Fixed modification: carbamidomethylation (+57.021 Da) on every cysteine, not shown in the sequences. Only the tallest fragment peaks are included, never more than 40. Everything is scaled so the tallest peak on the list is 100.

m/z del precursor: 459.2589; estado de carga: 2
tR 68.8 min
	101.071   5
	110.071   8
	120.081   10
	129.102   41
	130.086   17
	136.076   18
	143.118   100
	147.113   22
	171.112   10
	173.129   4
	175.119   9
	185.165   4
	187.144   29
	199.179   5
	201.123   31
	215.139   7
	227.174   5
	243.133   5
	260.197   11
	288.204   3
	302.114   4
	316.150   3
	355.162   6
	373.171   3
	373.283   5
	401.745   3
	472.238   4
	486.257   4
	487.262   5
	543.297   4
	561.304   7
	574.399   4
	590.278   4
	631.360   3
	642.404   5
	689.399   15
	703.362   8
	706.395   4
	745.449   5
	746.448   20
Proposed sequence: DIKDWLK
Probability: 99%
Modifications: none
Elemental formula: C43H68N10O12
Monoisotopic mass: 916.5018 Da
Bonds covered: 6 of 6
Protein match: Polyribonucleotide nucleotidyltransferase (pnp, Q1LPW7)
Residues the ladder does not order: none
Labelled peaks: {"y1-H2O": 129.102, "a2": 201.123, "y1": 147.113, "y1-NH3": 130.086, "y5": 689.399, "y2": 260.197, "y4": 561.304, "y4-H2O": 543.297, "b4": 472.238, "y6++": 401.745}

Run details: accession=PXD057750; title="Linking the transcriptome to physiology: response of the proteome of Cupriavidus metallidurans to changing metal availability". The sample under study is from Cupriavidus metallidurans CH34. Sample details: medium: Tris-buffered mineral salt medium with sodium gluconate. For digestion, trypsin was used. Which instrument and fragmentation? Orbitrap Exploris 480 and HCD.